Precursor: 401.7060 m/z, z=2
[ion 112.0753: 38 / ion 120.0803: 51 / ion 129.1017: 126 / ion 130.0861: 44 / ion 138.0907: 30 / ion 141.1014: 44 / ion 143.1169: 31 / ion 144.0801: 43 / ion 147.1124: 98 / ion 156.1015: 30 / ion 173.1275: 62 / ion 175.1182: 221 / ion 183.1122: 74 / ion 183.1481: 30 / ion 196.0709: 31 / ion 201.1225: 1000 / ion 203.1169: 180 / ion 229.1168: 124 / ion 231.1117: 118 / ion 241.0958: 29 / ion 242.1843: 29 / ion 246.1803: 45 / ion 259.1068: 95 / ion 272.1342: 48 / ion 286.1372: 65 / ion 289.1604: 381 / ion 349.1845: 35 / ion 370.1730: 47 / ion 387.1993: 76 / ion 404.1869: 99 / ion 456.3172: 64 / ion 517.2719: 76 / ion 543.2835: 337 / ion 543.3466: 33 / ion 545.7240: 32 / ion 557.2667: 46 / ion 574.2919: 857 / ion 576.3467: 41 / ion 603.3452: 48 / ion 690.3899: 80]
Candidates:
1. DLGLDNR | 99%
Chemical formula: C32H55N11O13 | Precursor mass error: -0.8 ppm | Intensity explained: 59% | Bond coverage: 5 of 6 | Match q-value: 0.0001 | Precursor neutral mass: 801.397 Da
Peak identities: 201.1225 = a2 | 574.2919 = y5 | 289.1604 = y2 | 175.1182 = y1 | 229.1168 = b2 | 404.1869 = y3 | 517.2719 = y4 | 286.1372 = b3 | 272.1342 = y2-NH3 | 557.2667 = y5-NH3

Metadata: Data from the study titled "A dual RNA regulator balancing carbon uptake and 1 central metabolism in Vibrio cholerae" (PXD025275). This sample is of Vibrio cholerae O1 biovar El Tor str. N16961 origin. Recorded for this sample: material: cell lysate immunoprecipitate; genotype: wild type with SPA-tagged vcdP over-expression plasmid; treatment: anti-FLAG pull-down; medium: LB; time: mid-log phase. Proteins were proteolysed with trypsin. Acquired on Q Exactive Plus with HCD.